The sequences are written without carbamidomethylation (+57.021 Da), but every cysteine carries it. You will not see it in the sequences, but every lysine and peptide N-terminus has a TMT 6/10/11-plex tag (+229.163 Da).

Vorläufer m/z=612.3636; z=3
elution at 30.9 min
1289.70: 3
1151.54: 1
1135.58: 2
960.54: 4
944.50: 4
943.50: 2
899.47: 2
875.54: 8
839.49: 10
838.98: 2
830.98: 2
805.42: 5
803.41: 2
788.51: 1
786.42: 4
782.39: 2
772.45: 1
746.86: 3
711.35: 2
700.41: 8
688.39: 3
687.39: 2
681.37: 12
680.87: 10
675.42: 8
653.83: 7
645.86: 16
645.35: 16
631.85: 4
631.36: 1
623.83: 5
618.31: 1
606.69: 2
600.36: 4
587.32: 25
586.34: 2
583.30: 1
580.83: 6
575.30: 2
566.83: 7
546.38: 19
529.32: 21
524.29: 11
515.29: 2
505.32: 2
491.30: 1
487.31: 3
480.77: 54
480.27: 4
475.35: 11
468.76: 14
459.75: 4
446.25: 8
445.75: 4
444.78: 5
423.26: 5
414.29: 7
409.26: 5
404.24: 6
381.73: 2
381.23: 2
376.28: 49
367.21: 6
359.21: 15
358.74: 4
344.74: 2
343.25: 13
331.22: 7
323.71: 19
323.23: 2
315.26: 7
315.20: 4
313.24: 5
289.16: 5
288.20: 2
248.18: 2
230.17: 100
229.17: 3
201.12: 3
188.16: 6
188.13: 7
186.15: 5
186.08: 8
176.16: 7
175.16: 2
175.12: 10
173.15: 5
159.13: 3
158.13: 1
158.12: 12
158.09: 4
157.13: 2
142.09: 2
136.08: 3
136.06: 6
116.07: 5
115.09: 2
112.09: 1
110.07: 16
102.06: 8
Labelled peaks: 376.28: y1 | 475.35: y2 | 546.38: y3 | 675.42: y4 | 788.51: y5 | 875.54: y6 | 359.21: b1 | 358.74: b2 2+ | 423.26: b3 2+ | 960.54: b4 | 480.77: b4 2+ | 524.29: b5 2+ | 580.83: b6 2+ | 1289.70: b7 | 645.35: b7 2+ | 680.87: b8 2+ | 515.29: b5-H2O 2+ | 331.22: a1 | 606.69: parent-NH3 3+ | 102.06: E immonium | 230.17: intact tag | 645.86: b7 2+ isotope | 681.37: b8 2+ isotope
Interpretation: EKEDSLEAVK (near certain)
Modifications: only the fixed ones
Explained intensity: 49%
Backbone bonds with an ion: 9 of 9
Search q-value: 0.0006
Protein: CAP-Gly domain-containing linker protein 1 (Clip1, Q922J3)

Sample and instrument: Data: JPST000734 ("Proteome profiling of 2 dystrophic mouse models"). Species of origin: Mus musculus. Conditions of this sample: strain: C57BL/6 background; material: tibialis anterior muscle; health: mixed: healthy and Duchenne muscular dystrophy models; time: 80 weeks of age; multiplexed genotypes: wild type, mdx, mdx52 (3 mice each); fraction: IEF fraction 40. The sample was digested using trypsin. Note that the data were acquired on Q Exactive with HCD fragmentation.